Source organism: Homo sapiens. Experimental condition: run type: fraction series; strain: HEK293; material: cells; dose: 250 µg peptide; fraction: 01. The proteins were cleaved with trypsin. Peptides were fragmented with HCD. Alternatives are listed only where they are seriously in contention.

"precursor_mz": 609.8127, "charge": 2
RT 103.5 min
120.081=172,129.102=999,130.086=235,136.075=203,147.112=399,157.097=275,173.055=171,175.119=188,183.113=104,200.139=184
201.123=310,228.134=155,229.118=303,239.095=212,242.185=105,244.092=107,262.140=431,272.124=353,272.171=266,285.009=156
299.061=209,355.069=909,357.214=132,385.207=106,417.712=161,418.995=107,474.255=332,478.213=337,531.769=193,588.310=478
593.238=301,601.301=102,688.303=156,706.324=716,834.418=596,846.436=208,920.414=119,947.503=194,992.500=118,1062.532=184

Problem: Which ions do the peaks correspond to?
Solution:
  147.112 y1
  262.140 y2
  478.213 y4
  593.238 y5
  706.324 y6
  834.418 y7
  417.712 y7^2
  947.503 y8
  474.255 y8^2
  1062.532 y9
  531.769 y9^2
  157.097 b1
  272.124 b2
  385.207 b3
  130.086 y1-NH3
  129.102 a1
  357.214 a3
  601.301 parent-NH3^2
  201.123 int(DI-CO)
  229.118 int(DI)
  242.185 int(IK)

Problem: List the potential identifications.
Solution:
1) [+43.0058]-LDIKLDSEDK: 99%